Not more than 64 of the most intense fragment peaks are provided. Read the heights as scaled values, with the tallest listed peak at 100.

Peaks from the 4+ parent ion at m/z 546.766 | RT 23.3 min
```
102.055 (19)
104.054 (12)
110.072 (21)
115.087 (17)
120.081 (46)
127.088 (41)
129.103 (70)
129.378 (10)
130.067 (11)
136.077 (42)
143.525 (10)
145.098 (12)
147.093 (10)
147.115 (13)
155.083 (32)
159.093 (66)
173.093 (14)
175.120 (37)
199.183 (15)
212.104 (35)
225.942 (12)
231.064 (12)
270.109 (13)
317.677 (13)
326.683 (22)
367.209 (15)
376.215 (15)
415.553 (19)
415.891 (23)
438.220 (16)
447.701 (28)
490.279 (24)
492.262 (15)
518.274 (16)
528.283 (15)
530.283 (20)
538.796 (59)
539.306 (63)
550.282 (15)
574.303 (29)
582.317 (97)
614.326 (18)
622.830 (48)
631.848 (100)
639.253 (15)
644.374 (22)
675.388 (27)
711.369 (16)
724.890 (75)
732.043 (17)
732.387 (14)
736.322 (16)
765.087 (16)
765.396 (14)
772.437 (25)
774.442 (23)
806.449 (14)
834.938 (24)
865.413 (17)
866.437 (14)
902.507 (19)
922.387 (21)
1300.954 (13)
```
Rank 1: EAFDHGPWPNMQVTERAAK
Estimated confidence: highly likely
Modifications: none | Elemental formula: C96H142N28O29S | Explained intensity: 32% | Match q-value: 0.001 | Organism: Acididesulfobacillus acetoxydans | Observed mass: 2183.035 Da | Order not shown by the fragments: E1-W8, N10-M11, T14-R16
Ions assigned: 102.055 a1, 104.054 Imm-M, 110.072 Imm-H, 120.081 Imm-F, 129.103 y1-H2O, 145.098 y3++, 147.115 y1, 159.093 Imm-W, 173.093 a2, 415.553 y11+++, 415.891 y11+++ M+1, 574.303 y10++, 614.326 y11-NH3++, 622.830 y11++, 639.253 b6-H2O, 675.388 y6, 736.322 b7-H2O, 774.442 y7, 902.507 y8, 922.387 b8-H2O

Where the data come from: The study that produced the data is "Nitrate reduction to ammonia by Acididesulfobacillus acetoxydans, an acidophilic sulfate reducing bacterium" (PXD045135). The analysed material came from Acididesulfobacillus acetoxydans. Experimental condition: strain: DSM 29876; material: cells; medium: anoxic basal medium with glycerol and yeast extract; time: mid-exponential phase; treatment: sulfate as electron acceptor (20 mM sulfate). Enzyme: trypsin. Instrument used: Orbitrap Exploris 480. Fragmentation used: HCD.